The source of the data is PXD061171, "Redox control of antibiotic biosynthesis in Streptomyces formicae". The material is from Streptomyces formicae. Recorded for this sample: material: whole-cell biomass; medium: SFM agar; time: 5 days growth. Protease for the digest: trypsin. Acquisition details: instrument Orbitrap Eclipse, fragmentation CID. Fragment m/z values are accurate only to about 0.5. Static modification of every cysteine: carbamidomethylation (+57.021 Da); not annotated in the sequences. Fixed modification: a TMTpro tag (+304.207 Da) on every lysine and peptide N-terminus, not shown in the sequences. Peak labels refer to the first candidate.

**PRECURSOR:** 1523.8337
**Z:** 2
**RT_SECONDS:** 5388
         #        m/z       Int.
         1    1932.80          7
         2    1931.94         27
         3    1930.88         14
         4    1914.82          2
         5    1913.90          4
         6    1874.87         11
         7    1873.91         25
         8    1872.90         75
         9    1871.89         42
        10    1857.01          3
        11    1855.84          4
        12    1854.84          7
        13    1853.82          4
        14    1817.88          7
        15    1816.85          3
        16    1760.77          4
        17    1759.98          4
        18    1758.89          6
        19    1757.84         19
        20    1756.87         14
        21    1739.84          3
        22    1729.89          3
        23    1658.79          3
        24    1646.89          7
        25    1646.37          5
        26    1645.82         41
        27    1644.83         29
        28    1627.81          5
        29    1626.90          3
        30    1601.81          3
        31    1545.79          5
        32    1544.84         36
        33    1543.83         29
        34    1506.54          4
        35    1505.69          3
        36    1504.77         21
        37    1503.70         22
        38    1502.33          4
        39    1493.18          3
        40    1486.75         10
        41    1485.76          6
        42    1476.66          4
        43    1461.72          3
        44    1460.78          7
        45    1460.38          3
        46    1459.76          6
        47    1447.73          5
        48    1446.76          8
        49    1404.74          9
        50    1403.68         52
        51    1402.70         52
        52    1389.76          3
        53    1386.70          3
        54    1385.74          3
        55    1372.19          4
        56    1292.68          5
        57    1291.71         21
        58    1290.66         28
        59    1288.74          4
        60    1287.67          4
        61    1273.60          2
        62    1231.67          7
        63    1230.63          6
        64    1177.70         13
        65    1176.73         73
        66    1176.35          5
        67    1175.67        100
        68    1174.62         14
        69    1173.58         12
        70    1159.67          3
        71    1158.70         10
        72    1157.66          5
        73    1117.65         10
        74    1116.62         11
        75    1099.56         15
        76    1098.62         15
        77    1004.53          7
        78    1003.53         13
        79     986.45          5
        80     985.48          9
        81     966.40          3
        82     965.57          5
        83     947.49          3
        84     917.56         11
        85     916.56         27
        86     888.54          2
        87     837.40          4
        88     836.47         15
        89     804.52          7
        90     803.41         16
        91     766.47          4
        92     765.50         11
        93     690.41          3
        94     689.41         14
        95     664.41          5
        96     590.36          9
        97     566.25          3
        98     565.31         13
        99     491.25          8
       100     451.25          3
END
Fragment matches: y1+ 451.25, b2+ 491.25, y2+ 565.31, y2+ iso1 566.25, b3+ 590.36, y3+ 664.41, b4+ 689.41, b4+ iso1 690.41, y4+ 765.50, y4+ iso1 766.47, b5+ 803.41, b5+ iso1 804.52, y5+ 836.47, y5+ iso1 837.40, a6+ 888.54, b6+ 916.56, b6+ iso1 917.56, y6-H2O+ 947.49, y6+ 965.57, y6+ iso1 966.40, b7-H2O+ 985.48, b7+ 1003.53, b7+ iso1 1004.53, b8-H2O+ 1098.62, b8+ 1116.62, b8+ iso1 1117.65, y8-H2O+ 1157.66, y8-NH3+ 1158.70, y8-NH3+ iso1 1159.67, b9+ 1173.58, y8+ 1175.67, b10+ 1230.63, y9-NH3+ 1273.60, b11+ 1287.67, b11+ iso1 1288.74, y9+ 1290.66, y9+ iso1 1291.71, b12-NH3+ 1385.74, b12-NH3+ iso1 1386.70, y10+ 1389.76, b12+ 1402.70, b12+ iso1 1403.68, y11+ 1446.76, y11+ iso1 1447.73, b13-H2O+ 1485.76, b13-NH3+ 1486.75, b13+ 1503.70, b13+ iso1 1504.77, y12+ 1543.83, y13-H2O+ 1626.90, y13-NH3+ 1627.81, y13+ 1644.83, b16-NH3+ 1739.84, b16+ 1756.87, y15+ 1816.85, b17-H2O+ 1853.82, b17-NH3+ 1854.84, b17+ 1871.89, y16+ 1873.91, y16+ iso1 1874.87, y17-NH3+ 1913.90, y17-NH3+ iso1 1914.82, y17+ 1930.88
Top hit: ADVVNLSLGGGDTPGVDPLEATVNK (very strong, 99%)
Modified residues: only the fixed ones | Calculated monoisotopic mass: 3045.6479 Da | Precursor mass error: +1.6 ppm | Share of listed intensity explained: 65% | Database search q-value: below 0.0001 | Species: Streptomyces formicae | Observed mass: 3045.653 Da